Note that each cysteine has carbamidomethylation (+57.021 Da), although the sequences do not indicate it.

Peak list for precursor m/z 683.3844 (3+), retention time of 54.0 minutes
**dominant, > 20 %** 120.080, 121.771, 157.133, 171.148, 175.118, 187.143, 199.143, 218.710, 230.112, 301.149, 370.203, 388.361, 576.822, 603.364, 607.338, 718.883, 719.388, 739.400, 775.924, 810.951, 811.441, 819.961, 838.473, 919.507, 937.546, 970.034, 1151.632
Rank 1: VVTQALADVDVVVHVVEAGK (highly likely)
Elemental formula: C91H154N24O29 | Calculated monoisotopic mass: 2047.1314 Da | Share of listed intensity explained: 64% | Bonds covered: 7 of 19 | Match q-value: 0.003 | Measured neutral mass: 2047.131 Da | Order not fixed by the main ion series: T3-Q4, A5-L6, A7-V9, D10-V11, H14-K20
Explained peaks: a2 = 171.15, internal TQ = 230.11, b2 = 199.14, y8 = 838.47, y9 = 937.55, internal TQA = 301.15, y11 = 1151.63, y7 = 739.40, y14++ M+1 = 719.39, y16++ = 810.95, y14++ = 718.88, y7++ = 370.20

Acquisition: Proteins were subjected to digestion with trypsin. Instrument = Orbitrap Exploris 480; fragmentation = HCD.